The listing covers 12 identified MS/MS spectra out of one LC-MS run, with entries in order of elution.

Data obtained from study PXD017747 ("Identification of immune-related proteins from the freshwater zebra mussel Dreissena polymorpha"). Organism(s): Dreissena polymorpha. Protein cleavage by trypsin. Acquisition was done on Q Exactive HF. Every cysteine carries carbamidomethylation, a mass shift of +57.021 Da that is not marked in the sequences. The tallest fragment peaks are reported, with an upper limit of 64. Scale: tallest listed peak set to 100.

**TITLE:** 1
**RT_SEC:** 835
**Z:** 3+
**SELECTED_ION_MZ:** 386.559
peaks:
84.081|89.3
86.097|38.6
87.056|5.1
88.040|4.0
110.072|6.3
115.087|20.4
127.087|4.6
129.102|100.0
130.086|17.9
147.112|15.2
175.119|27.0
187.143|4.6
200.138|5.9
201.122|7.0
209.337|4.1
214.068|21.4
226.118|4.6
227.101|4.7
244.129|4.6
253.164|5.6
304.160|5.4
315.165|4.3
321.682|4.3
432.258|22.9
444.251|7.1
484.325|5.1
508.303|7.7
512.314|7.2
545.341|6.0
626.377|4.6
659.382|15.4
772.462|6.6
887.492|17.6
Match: AAKDINIKER
ID confidence: very strong
Modified residues: none
Calculated monoisotopic mass: 1156.6564 Da
Intensity explained: 58%
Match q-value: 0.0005
Order not fixed by the main ion series: none
Peaks accounted for: 84.08 [K-NH3 immonium] | 86.10 [L/I immonium] | 175.12 [y1+] | 432.26 [y3+] | 115.09 [a2+] | 887.49 [y7+] | 659.38 [y5+] | 508.30 [y8++] | 444.25 [y7++] | 772.46 [y6+] | 545.34 [y4+] | 253.16 [b3-H2O+] | 304.16 [y2+] | 87.06 [N immonium] | 127.09 [b3-H2O++] | 321.68 [y5-NH3++] | 315.17 [int(AKD)] | 88.04 [D immonium]

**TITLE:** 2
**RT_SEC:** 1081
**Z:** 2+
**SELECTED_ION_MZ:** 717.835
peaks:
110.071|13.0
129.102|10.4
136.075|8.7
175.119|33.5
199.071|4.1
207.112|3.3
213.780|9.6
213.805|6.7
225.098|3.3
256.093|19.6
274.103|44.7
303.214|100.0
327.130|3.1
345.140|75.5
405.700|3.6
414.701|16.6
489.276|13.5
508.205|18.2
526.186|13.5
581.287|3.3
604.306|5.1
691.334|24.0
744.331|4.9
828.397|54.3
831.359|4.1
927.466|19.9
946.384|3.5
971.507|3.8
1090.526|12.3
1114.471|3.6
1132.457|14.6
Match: [Acetyl]-SSGAYVHSDADKR
ID confidence: very strong
Modified residues: acetylation on the N-terminus
Calculated monoisotopic mass: 1433.6535 Da
Intensity explained: 91%
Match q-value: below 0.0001
Order not fixed by the main ion series: S1-G3, A10-D11
Peaks accounted for: 303.21 [y2+] | 345.14 [b4+] | 828.40 [y7+] | 274.10 [b3+] | 175.12 [y1+] | 691.33 [y6+] | 927.47 [y8+] | 256.09 [b3-H2O+] | 508.21 [b5+] | 414.70 [y7++] | 1132.46 [b11+] | 489.28 [y4+] | 110.07 [H immonium] | 1090.53 [y9+] | 136.08 [Y immonium] | 604.31 [y5+] | 744.33 [b7+] | 199.07 [b2-H2O+] | 831.36 [b8+] | 405.70 [y7-H2O++] | 946.38 [b9+] | 225.10 [int(HS)] | 581.29 [y10++] | 327.13 [b4-H2O+]

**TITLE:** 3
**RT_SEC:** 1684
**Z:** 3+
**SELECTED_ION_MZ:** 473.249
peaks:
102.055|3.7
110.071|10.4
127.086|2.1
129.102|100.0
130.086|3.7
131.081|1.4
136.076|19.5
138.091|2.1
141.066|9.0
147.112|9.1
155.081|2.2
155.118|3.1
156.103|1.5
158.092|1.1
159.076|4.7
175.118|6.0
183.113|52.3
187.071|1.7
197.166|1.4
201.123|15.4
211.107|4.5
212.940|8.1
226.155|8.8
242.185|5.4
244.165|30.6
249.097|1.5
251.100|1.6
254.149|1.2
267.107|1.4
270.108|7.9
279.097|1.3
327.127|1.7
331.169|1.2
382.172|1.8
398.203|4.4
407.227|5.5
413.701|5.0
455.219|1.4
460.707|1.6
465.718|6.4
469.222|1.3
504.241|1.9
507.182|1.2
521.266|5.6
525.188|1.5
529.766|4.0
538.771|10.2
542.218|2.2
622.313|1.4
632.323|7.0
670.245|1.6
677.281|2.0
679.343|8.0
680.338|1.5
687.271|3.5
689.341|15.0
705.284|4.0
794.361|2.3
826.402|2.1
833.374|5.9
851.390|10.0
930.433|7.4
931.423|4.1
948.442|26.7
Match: EVIKPGDGTNYPK
ID confidence: very strong
Modified residues: none
Calculated monoisotopic mass: 1416.7249 Da
Intensity explained: 65%
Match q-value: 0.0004
Order not fixed by the main ion series: E1-I3
Peaks accounted for: 129.10 [y1-H2O+] | 244.17 [y2+] | 948.44 [y9+] | 136.08 [Y immonium] | 201.12 [a2+] | 538.77 [y10++] | 851.39 [y8+] | 147.11 [y1+] | 226.16 [y2-H2O+] | 679.34 [y6+] | 270.11 [int(PGD)] | 930.43 [y9-H2O+] | 465.72 [y9-H2O++] | 833.37 [y8-H2O+] | 521.27 [y4+] | 407.23 [y3+] | 211.11 [b2-H2O+] | 398.20 [int(KPGD)] | 931.42 [y9-NH3+] | 529.77 [y10-H2O++] | 102.06 [a1+] | 130.09 [y1-NH3+] | 794.36 [y7+] | 542.22 [int(PGDGTN)] | 504.24 [y4-NH3+] | 327.13 [int(PGDG)] | 622.31 [y5+] | 331.17 [y6-H2O++]

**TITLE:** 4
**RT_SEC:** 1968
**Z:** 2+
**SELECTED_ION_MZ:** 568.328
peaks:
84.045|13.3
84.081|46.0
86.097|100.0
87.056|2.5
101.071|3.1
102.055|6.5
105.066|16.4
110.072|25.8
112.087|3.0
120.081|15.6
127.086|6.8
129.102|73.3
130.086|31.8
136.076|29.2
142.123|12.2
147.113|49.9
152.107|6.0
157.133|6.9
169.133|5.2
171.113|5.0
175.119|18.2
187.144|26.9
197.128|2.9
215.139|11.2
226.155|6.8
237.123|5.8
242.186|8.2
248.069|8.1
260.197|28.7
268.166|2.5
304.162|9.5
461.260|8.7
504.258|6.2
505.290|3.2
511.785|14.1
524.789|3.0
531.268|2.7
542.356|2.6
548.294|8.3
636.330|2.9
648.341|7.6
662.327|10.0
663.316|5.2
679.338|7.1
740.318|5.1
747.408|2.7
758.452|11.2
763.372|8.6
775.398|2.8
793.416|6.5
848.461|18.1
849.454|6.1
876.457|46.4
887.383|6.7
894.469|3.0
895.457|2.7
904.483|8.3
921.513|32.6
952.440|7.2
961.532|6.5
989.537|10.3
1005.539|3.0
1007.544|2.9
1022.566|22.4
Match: LTYNRVELK
ID confidence: very strong
Modified residues: none
Calculated monoisotopic mass: 1134.6397 Da
Intensity explained: 70%
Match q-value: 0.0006
Order not fixed by the main ion series: N4-R5
Peaks accounted for: 86.10 [L/I immonium] | 129.10 [y1-H2O+] | 147.11 [y1+] | 876.46 [b7+] | 84.08 [K-NH3 immonium] | 921.51 [y7+] | 130.09 [y1-NH3+] | 136.08 [Y immonium] | 260.20 [y2+] | 187.14 [a2+] | 1022.57 [y8+] | 848.46 [a7+] | 511.79 [y8++] | 84.05 [E-H2O immonium] | 758.45 [y6+] | 215.14 [b2+] | 989.54 [b8+] | 461.26 [y7++] | 904.48 [y7-NH3+] | 242.19 [y2-H2O+] | 648.34 [b5+] | 102.06 [E immonium] | 1005.54 [y8-NH3+] | 112.09 [R-NH3 immonium] | 197.13 [b2-H2O+] | 747.41 [b6+] | 87.06 [N immonium]

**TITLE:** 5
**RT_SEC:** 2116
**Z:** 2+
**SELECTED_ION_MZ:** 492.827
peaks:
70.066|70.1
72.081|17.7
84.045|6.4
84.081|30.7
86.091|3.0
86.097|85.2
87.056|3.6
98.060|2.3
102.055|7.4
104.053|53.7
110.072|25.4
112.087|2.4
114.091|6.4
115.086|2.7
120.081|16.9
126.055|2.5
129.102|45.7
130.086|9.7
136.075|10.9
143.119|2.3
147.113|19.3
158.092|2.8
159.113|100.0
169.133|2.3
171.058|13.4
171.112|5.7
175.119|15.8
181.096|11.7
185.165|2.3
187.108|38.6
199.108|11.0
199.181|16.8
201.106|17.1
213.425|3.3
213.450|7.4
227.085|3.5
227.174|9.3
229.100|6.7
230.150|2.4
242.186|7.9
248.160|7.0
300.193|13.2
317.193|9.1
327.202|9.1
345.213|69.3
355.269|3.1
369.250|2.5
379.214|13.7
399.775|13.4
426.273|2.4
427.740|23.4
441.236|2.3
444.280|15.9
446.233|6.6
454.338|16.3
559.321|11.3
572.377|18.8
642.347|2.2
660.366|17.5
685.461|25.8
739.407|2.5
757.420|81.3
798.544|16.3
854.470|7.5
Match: SVIIKVPTK
ID confidence: very strong
Modified residues: none
Calculated monoisotopic mass: 983.6379 Da
Intensity explained: 64%
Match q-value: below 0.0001
Order not fixed by the main ion series: S1-V2
Peaks accounted for: 159.11 [a2+] | 86.10 [L/I immonium] | 70.07 [P immonium] | 345.21 [y3+] | 129.10 [y1-H2O+] | 187.11 [b2+] | 84.08 [K-NH3 immonium] | 685.46 [y6+] | 147.11 [y1+] | 572.38 [y5+] | 72.08 [V immonium] | 199.18 [int(II-CO)] | 798.54 [y7+] | 454.34 [int(VIIK)] | 444.28 [y4+] | 399.78 [y7++] | 300.19 [b3+] | 181.10 [int(PT-H2O)] | 199.11 [int(PT)] | 130.09 [y1-NH3+] | 227.17 [int(II)] | 327.20 [y3-H2O+] | 242.19 [int(IK)] | 248.16 [y2+] | 171.11 [int(PT-CO)] | 355.27 [int(IIK)] | 369.25 [b7++] | 426.27 [y4-H2O+] | 230.15 [y2-H2O+]
Looks chimeric with: MPPTIEAAR [z=2] - 175.12 [y1+] | 229.10 [b2+] | 317.19 [y3+] | 446.23 [y4+] | 559.32 [y5+] | 660.37 [y6+] | 757.42 [y7+] | 854.47 [y8+]

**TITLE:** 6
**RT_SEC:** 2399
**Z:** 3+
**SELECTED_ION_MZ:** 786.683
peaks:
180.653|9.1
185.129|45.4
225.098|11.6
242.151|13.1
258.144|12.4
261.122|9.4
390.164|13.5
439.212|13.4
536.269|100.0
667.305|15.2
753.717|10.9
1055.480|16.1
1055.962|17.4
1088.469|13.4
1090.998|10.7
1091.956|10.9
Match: LAGEEWREM[Oxidation]DDSQKMPYEK
ID confidence: strong
Modified residues: oxidation on M9
Calculated monoisotopic mass: 2357.0304 Da
Intensity explained: 69%
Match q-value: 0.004
Order not fixed by the main ion series: L1-A2, E4-K14, Y17-K19
Peaks accounted for: 536.27 [y4+] | 185.13 [b2+] | 667.31 [y5+] | 390.16 [int(PYE)] | 439.21 [y3+] | 242.15 [b3+] | 258.14 [y2-H2O+] | 261.12 [int(PY)]

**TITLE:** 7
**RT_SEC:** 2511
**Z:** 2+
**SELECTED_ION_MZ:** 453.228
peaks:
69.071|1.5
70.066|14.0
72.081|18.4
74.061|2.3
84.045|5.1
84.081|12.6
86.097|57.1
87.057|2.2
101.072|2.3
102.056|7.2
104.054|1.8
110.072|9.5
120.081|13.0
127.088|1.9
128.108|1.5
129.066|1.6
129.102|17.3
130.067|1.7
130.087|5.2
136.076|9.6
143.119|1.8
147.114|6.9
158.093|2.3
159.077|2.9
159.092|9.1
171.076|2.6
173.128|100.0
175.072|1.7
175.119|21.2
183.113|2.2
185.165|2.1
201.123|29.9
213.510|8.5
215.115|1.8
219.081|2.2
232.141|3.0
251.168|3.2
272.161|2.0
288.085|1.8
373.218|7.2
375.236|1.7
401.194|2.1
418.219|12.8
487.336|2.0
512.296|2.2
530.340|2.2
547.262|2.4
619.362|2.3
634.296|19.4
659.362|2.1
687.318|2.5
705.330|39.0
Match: SLASEWGR
ID confidence: very strong
Modified residues: none
Calculated monoisotopic mass: 904.4403 Da
Intensity explained: 66%
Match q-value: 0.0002
Order not fixed by the main ion series: S1-L2
Peaks accounted for: 173.13 [a2+] | 86.10 [L/I immonium] | 705.33 [y6+] | 201.12 [b2+] | 175.12 [y1+] | 634.30 [y5+] | 418.22 [y3+] | 159.09 [W immonium] | 102.06 [E immonium] | 84.05 [E-H2O immonium] | 232.14 [y2+] | 159.08 [int(AS)] | 687.32 [y6-H2O+] | 547.26 [y4+] | 158.09 [y1-NH3+] | 183.11 [b2-H2O+] | 401.19 [y3-NH3+] | 272.16 [b3+] | 215.12 [y2-NH3+]

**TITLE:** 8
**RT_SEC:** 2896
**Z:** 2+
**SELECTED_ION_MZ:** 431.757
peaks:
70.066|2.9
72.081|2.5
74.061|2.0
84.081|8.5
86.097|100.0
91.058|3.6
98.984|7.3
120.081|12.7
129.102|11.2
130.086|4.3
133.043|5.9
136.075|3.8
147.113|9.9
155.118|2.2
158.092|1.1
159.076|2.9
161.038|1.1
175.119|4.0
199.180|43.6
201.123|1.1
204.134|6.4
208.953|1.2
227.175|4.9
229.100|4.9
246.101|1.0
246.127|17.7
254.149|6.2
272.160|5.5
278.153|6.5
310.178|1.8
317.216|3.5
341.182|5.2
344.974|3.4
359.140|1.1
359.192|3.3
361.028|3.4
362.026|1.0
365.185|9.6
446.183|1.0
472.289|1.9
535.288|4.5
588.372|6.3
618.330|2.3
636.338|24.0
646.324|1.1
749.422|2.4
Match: LITGLSMK
ID confidence: strong
Modified residues: none
Calculated monoisotopic mass: 861.4994 Da
Intensity explained: 70%
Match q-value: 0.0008
Order not fixed by the main ion series: G4-L5
Peaks accounted for: 86.10 [L/I immonium] | 199.18 [a2+] | 636.34 [y6+] | 129.10 [y1-H2O+] | 147.11 [y1+] | 365.19 [y3+] | 84.08 [K-NH3 immonium] | 278.15 [y2+] | 254.15 [int(ITG-H2O)] | 272.16 [int(ITG)] | 227.18 [b2+] | 535.29 [y5+] | 130.09 [y1-NH3+] | 359.19 [int(TGLS)] | 159.08 [int(TG)] | 749.42 [y7+] | 618.33 [y6-H2O+] | 74.06 [T immonium] | 201.12 [int(LS)]

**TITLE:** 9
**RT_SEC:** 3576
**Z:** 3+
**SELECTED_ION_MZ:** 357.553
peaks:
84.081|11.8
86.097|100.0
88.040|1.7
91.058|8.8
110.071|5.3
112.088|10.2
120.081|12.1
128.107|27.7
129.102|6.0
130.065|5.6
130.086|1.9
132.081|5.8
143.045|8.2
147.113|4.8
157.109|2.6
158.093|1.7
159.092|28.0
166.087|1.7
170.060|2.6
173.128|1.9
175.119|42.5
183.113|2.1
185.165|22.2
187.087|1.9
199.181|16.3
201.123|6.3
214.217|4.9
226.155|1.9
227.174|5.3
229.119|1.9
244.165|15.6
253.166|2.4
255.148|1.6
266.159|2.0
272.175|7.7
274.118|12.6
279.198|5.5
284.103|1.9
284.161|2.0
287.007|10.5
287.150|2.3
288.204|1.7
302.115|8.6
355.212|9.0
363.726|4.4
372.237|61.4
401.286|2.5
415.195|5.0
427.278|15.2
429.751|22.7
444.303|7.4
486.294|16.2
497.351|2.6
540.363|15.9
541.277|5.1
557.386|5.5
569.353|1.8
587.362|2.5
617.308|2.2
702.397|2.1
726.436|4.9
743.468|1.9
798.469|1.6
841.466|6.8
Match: VLDWIIRR
ID confidence: very strong
Modified residues: none
Calculated monoisotopic mass: 1069.6396 Da
Intensity explained: 70%
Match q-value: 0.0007
Order not fixed by the main ion series: I6-R7
Peaks accounted for: 86.10 [L/I immonium] | 372.24 [y5++] | 175.12 [y1+] | 159.09 [W immonium] | 429.75 [y6++] | 185.17 [a2+] | 199.18 [int(II-CO)] | 486.29 [y7++] | 540.36 [y4-NH3+] | 427.28 [y3-NH3+] | 274.12 [int(DW-CO)] | 112.09 [R-NH3 immonium] | 302.12 [int(DW)] | 444.30 [y3+] | 841.47 [y6-NH3+] | 201.12 [int(LD-CO)] | 557.39 [y4+] | 279.20 [y4++] | 227.17 [int(II)] | 415.20 [int(LDW)] | 726.44 [y5-NH3+] | 363.73 [y5-NH3++] | 157.11 [y1-H2O+] | 743.47 [y5+] | 229.12 [int(LD)] | 569.35 [int(WIIR)] | 88.04 [D immonium] | 158.09 [y1-NH3+]

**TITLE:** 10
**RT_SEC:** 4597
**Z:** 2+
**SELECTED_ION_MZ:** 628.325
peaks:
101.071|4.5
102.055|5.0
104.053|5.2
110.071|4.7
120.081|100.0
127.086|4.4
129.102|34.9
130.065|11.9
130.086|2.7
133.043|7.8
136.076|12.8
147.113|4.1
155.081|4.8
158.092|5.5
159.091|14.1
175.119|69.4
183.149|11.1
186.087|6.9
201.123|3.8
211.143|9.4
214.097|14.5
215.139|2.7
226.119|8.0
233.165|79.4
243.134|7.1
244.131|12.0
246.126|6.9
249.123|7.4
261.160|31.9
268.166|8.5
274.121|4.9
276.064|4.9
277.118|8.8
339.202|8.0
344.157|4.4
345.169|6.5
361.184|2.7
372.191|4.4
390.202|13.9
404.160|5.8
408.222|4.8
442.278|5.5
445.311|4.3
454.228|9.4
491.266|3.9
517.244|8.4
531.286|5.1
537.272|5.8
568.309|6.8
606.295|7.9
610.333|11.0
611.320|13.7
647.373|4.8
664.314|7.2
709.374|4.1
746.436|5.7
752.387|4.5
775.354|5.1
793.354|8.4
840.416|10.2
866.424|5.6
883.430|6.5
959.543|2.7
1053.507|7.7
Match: FLEFIDKCIA
ID confidence: very strong
Modified residues: only the fixed ones
Calculated monoisotopic mass: 1254.6318 Da
Intensity explained: 39%
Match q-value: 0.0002
Order not fixed by the main ion series: F1-L2, K7-C8, I9-A10
Peaks accounted for: 120.08 [F immonium] | 233.17 [a2+] | 261.16 [b2+] | 390.20 [b3+] | 517.24 [int(IDKC)] | 606.30 [y5+] | 133.04 [C(cam) immonium] | 1053.51 [b8+] | 404.16 [int(DKC)] | 537.27 [b4+] | 102.06 [E immonium] | 372.19 [b3-H2O+] | 491.27 [y4+]

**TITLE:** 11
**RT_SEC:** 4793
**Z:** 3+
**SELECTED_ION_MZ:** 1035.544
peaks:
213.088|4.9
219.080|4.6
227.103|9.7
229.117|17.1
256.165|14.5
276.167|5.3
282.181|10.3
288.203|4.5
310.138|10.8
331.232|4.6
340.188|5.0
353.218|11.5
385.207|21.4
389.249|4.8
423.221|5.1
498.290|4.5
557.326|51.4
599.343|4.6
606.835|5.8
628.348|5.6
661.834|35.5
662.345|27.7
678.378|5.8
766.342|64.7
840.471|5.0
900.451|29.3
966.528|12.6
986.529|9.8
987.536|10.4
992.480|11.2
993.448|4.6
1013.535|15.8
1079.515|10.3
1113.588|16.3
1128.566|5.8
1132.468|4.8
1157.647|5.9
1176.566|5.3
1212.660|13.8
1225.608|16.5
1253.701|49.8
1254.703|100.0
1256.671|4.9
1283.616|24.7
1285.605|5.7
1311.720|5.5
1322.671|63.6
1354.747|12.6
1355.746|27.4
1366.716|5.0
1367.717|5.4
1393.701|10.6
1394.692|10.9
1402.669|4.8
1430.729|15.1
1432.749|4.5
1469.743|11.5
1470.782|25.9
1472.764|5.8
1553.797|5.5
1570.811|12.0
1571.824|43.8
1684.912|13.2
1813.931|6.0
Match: KLVGDPNLEFVAM[Oxidation]PALAPPDLPMDPELAK
ID confidence: strong
Modified residues: oxidation on M13
Calculated monoisotopic mass: 3103.5974 Da
Intensity explained: 38%
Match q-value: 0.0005
Order not fixed by the main ion series: K1-E9, A12-M13, P14-L16, P22-D24, P25-E26, L27-K29
Peaks accounted for: 1322.67 [y12+] | 557.33 [y5+] | 661.83 [y12++] | 900.45 [y8+] | 385.21 [int(LVGD)] | 1225.61 [y11+] | 1113.59 [b10+] | 1013.54 [y9+] | 1430.73 [b13+] | 256.17 [int(ALA)] | 1212.66 [b11+] | 966.53 [b9+] | 353.22 [int(PALA)] | 310.14 [int(PPD)] | 1393.70 [y13+] | 282.18 [int(PAL)] | 1128.57 [y10+] | 606.84 [b11++] | 423.22 [int(PPDL)] | 340.19 [int(PEL)] | 331.23 [y3+]

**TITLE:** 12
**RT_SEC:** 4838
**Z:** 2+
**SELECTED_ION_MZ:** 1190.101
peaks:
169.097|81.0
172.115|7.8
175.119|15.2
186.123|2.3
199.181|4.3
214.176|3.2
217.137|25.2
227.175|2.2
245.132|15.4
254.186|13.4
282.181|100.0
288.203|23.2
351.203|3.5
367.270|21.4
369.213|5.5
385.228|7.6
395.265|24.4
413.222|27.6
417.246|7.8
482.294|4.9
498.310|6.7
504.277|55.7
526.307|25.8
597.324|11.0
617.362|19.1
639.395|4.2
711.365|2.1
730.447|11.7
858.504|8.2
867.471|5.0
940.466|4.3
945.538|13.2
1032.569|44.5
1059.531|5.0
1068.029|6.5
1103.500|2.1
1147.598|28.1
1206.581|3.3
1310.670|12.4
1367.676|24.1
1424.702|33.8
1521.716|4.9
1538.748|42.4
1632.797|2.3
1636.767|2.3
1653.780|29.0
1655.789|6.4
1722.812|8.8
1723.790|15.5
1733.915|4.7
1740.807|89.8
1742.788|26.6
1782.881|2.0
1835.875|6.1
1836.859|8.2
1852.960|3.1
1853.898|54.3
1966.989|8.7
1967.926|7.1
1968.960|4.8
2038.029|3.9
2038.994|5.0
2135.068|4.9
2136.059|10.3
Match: MIPAIISDNGGYDSSQLISELR
ID confidence: very strong
Modified residues: none
Calculated monoisotopic mass: 2378.1788 Da
Intensity explained: 87%
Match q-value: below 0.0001
Order not fixed by the main ion series: M1-I2
Peaks accounted for: 282.18 [int(IPA)] | 1740.81 [y16+] | 169.10 [int(PA)] | 504.28 [y4+] | 1853.90 [y17+] | 1032.57 [y9+] | 1538.75 [y14+] | 1424.70 [y13+] | 1653.78 [y15+] | 1147.60 [y10+] | 413.22 [b4+] | 526.31 [b5+] | 217.14 [a2+] | 395.27 [int(IPAI)] | 1367.68 [y12+] | 288.20 [y2+] | 617.36 [y5+] | 1723.79 [y16-NH3+] | 245.13 [b2+] | 175.12 [y1+] | 945.54 [y8+] | 1310.67 [y11+] | 730.45 [y6+] | 597.32 [int(PAIISD)] | 2136.06 [y20+ 13C] | 1722.81 [y16-H2O+] | 1966.99 [y18+] | 1836.86 [y17-NH3+] | 858.50 [y7+] | 417.25 [y3+] | 385.23 [a4+] | 498.31 [a5+] | 1068.03 [y20++] | 1835.88 [y17-H2O+] | 1059.53 [y20-NH3++] | 482.29 [int(PAIIS)] | 2135.07 [y20+] | 199.18 [int(II-CO)] | 639.40 [b6+] | 2038.03 [y19+] | 227.18 [int(II)]